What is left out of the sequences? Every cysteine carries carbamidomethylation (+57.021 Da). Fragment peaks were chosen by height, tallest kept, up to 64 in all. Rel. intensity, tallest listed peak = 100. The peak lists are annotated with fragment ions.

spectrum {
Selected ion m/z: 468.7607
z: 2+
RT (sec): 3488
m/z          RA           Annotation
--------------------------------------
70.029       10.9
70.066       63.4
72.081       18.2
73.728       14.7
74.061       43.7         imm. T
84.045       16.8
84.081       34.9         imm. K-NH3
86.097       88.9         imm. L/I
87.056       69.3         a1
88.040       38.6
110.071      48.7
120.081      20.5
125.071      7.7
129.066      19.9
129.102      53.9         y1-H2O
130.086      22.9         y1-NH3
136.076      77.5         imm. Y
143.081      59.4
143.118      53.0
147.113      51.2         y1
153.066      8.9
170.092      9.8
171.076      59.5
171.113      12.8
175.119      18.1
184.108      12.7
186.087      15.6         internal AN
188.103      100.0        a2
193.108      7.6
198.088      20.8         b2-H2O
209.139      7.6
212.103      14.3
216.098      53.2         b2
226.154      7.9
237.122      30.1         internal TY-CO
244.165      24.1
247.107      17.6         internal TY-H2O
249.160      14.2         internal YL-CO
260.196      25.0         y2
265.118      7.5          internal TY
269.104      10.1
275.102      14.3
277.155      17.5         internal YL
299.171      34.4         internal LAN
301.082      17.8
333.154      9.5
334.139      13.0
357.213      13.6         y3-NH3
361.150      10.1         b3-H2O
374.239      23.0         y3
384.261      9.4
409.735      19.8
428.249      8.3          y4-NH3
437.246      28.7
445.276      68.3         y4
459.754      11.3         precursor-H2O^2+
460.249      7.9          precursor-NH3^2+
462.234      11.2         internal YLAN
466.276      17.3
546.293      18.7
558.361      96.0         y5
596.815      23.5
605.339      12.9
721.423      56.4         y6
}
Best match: NTYLANLK
Estimated confidence: secure, 99%
Close rivals: none found
Modifications: none
Elemental formula: C42H69N11O13
Theoretical neutral mass: 935.5076 Da
Precursor error: -0.8 ppm
Explained intensity: 59%
Bond coverage: 6 of 7
Taxon: Nematostella vectensis
Observed mass: 935.507 Da
Order not shown by the fragments: N1-T2

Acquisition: Sample organism: Nematostella vectensis. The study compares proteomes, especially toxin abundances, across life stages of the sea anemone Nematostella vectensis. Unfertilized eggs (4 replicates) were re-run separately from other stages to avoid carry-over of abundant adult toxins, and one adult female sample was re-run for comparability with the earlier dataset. The digestion used trypsin. Data were collected with HCD fragmentation on Q Exactive.